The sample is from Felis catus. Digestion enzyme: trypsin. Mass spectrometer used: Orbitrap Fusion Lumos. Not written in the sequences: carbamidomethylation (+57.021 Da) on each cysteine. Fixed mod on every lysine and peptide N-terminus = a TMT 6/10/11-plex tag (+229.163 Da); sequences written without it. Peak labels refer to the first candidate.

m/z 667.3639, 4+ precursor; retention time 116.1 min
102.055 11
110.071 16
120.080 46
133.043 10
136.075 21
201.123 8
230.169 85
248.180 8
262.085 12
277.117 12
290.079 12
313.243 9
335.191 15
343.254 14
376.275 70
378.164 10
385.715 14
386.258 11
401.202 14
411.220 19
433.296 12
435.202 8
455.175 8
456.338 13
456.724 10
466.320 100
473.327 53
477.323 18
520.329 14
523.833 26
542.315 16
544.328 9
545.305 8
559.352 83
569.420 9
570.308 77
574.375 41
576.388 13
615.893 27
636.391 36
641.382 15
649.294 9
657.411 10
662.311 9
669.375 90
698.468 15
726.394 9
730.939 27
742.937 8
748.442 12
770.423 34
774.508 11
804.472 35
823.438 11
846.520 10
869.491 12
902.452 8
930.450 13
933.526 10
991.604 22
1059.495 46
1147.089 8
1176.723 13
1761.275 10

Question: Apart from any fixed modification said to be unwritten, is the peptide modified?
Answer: Nope.

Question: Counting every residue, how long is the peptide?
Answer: Residues: 18.

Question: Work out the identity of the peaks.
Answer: 376.275 y1+ +K, 477.323 y2+ +T, 574.375 y3+ +P, 466.320 y4++ +K, 523.833 y5++ +D, 559.352 y6++ +A, 615.893 y7++ +L, 730.939 y9++ +ET, 804.472 y10++ +F, 570.308 b4+, 669.375 b5+ +V, 770.423 b6+ +T, 930.450 b7+ +C, 1059.495 b8+ +E, 657.411 y8-H2O++, 542.315 a4+, 641.382 a5+, 201.123 int. VT, 262.085 int. TC, 277.117 int. EF, 290.079 int. CE, 378.164 int. FET, 401.202 int. TLAD, 544.328 int. ADK, 102.055 imm(E), 120.080 imm(F), 133.043 imm(C(cam)), 230.169 tag ion

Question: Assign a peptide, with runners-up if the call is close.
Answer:
1. DGPAVTCEFETLADKPTK (prob. 99%)

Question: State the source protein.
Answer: protein-tyrosine-phosphatase (PTPRC, A0ABI7W5B3), residues 462 to 479.